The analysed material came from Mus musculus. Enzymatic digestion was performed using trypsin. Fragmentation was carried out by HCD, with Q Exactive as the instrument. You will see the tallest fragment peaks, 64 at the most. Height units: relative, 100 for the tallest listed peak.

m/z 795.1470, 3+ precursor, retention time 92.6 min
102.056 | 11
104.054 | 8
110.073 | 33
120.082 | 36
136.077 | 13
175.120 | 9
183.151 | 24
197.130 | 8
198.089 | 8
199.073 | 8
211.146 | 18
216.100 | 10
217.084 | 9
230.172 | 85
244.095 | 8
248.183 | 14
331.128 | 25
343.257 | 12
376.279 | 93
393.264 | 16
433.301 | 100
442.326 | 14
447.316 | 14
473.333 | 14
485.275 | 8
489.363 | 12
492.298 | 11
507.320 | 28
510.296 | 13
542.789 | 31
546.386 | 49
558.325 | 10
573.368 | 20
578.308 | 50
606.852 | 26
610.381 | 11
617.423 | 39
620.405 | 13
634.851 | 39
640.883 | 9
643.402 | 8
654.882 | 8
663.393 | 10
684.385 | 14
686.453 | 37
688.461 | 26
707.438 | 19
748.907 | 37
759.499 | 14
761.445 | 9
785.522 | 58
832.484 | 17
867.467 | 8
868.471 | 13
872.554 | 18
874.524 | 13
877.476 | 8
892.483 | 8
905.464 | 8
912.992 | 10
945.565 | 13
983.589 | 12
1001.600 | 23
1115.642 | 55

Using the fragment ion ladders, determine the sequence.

Precursor: m/z 795.1470; charge: 3+; neutral mass: 2382.419 Da.

The y ions, taken from the C-terminus, build up from water plus a proton (19.018):
y1 376.279: +357.261 = K(+229.16)
y2 433.301: +57.022 = G
y3 546.386: +113.085 = L/I
y4 617.423: +71.037 = A
y5 688.461: +71.038 = A
y6 759.499: +71.038 = A
y7 874.524: +115.025 = D
y8 945.565: +71.041 = A
Spacing between the final y ion and MH+: 1437.86 = residues not identified by this step

The b ions, taken from the N-terminus, build up from a proton (1.007):
b1 343.257: +342.250 = L/I with the terminal +229.16
b2 442.326: +99.069 = V
b3 573.368: +131.042 = M
b4 686.453: +113.085 = L/I
b5 785.522: +99.069 = V
b6 872.554: +87.032 = S
b7 1001.600: +129.046 = E
b8 1115.642: +114.042 = N

From b 1115.642, y 945.565 and the neutral mass: 323.23 = residues not identified by this step

Result: (+229.16)-LVMLVSEN[323.23 Da]ADAAALGK(+229.16), incomplete where a mass is shown. Mass does not tell L from I, so L stands for either.

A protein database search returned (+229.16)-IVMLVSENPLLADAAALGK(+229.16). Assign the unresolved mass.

PLL weighs 323.221, for the gap of 323.23.
The peptide's calculated mass is 2382.396 Da.

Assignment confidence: fairly high, 90%
What each peak is: 102.06 [imm E], 104.05 [imm M], 183.15 [PL-CO internal], 199.07 [SE-H2O internal], 211.15 [PL internal], 216.10 [EN-CO internal], 217.08 [SE internal], 230.17 [cleaved tag], 244.10 [EN internal], 331.13 [SEN internal], 343.26 [b1], 376.28 [y1], 433.30 [y2], 442.33 [b2], 510.30 [PLLAD internal], 546.39 [y3], 573.37 [b3], 617.42 [y4], 686.45 [b4], 688.46 [y5], 759.50 [y6], 785.52 [b5], 872.55 [b6], 874.52 [y7], 945.57 [y8], 983.59 [b7-H2O], 1001.60 [b7], 1115.64 [b8]
Another precursor seems to contribute: (+229.16)-FEALAAHDALVELSGAMNTAAC(+57.02)SLMK(+229.16) (4+, m/z 795.66): 507.32 [y2], 620.41 [y3], 707.44 [y4], 761.45 [b5], 832.48 [b6], 867.47 [y5]